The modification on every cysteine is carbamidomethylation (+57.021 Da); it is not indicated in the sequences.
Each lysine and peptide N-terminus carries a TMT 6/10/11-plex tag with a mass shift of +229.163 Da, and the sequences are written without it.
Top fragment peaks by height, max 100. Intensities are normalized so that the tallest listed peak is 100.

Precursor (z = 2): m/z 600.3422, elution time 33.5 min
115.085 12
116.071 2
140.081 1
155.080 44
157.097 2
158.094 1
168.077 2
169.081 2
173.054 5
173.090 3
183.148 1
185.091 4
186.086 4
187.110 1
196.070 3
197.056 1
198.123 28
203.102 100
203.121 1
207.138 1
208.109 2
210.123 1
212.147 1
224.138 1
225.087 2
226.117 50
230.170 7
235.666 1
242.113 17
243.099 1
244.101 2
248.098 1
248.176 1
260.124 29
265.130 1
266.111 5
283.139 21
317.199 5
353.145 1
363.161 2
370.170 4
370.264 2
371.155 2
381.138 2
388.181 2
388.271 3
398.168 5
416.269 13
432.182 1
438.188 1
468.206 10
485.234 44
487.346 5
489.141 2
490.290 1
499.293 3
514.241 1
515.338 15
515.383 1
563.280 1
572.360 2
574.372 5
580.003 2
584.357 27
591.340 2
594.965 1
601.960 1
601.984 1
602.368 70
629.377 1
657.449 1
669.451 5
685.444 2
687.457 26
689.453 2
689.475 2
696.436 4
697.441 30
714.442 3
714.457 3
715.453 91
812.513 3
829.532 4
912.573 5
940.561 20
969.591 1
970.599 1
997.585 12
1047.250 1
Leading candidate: SVVSIPQGPS (prob. 99%)
Mods: only the fixed ones | Monoisotopic mass: 1198.6760 Da | Precursor error: -5.2 ppm | Intensity explained: 85% | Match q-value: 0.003 | From protein: fructose-bisphosphate aldolase (HaLaN_09388, A0A699Z3E4) | Observed mass: 1198.670 Da | Cleavage: one end was not made by the enzyme
Explained peaks: y2 = 203.102; b5 = 715.453; b4 = 602.368; int PQ = 226.117; int GP = 155.080; y5 = 485.234; b5-H2O = 697.441; y3 = 260.124; int PQ-CO = 198.123; b4-H2O = 584.357; a5 = 687.457; int PQG = 283.139; b7 = 940.561; y3-H2O = 242.113; b3 = 515.338; b2 = 416.269; b8 = 997.585; y5-NH3 = 468.206; whole tag = 230.170; a3 = 487.346; a4 = 574.372; b1 = 317.199; a7 = 912.573; y2-H2O = 185.091; int QG = 186.086; y4-H2O = 370.170; a2 = 388.271; b6 = 812.513; y4 = 388.181; y4-NH3 = 371.155; p-H2O++ = 591.340; a8 = 969.591

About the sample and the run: EVs isolated from culture medium; proteins extracted with an exosome protein kit, reduced with DTT, alkylated with iodoacetamide, trypsin digested, C18 desalted, TMT labelled, HPLC fractionated, LC-MS/MS, MaxQuant. Experimental condition: organism: Haematococcus pluvialis; material: extracellular vesicles from culture medium; treatment: high light (350 µmol/m2/s) and sodium acetate (45 mM) stress; extract: exosome protein extraction kit, tryptic peptides; method: TMT labelling, HPLC fractionation, LC-MS/MS. Proteins were digested with trypsin.